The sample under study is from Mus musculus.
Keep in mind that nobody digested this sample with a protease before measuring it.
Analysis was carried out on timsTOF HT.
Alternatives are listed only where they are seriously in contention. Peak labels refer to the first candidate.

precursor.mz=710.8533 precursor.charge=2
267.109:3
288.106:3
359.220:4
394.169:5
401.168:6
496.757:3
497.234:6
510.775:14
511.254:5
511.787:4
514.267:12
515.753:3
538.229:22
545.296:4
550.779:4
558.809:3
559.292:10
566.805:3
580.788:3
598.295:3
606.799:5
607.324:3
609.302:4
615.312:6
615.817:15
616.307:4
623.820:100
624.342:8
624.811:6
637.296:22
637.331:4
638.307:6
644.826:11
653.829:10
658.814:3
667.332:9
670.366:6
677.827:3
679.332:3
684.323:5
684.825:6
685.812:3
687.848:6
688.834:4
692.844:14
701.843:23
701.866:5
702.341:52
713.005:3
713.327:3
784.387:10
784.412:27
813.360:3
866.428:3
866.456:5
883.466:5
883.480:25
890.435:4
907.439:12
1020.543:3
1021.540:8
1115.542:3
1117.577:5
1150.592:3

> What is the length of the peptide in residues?
Length: 13 residues.

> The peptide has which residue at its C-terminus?
N (asparagine).

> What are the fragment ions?
267.109 [int EH], 401.168 [b4], 497.234 [y5-NH3], 510.775 [y9^2+], 514.267 [y5], 538.229 [b5], 550.779 [b10-NH3^2+], 559.292 [b10^2+], 609.302 [a6], 615.312 [y11-NH3^2+], 616.307 [b11^2+], 623.820 [y11^2+], 637.296 [b6], 644.826 [b12^2+], 658.814 [y12-NH3^2+], 667.332 [y12^2+], 670.366 [y6], 701.843 [precursor-H2O^2+], 702.341 [precursor-NH3^2+], 784.412 [y7], 866.456 [y8-NH3], 883.480 [y8], 907.439 [b8], 1020.543 [y9], 1117.577 [b10]

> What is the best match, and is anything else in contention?
* SSPEHVNRPINGN (almost certain, 99%)

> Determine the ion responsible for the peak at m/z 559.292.
The identity of the m/z 559.292 peak is b10^2+: the first 10 residues (SSPEHVNRPI), charge 2+.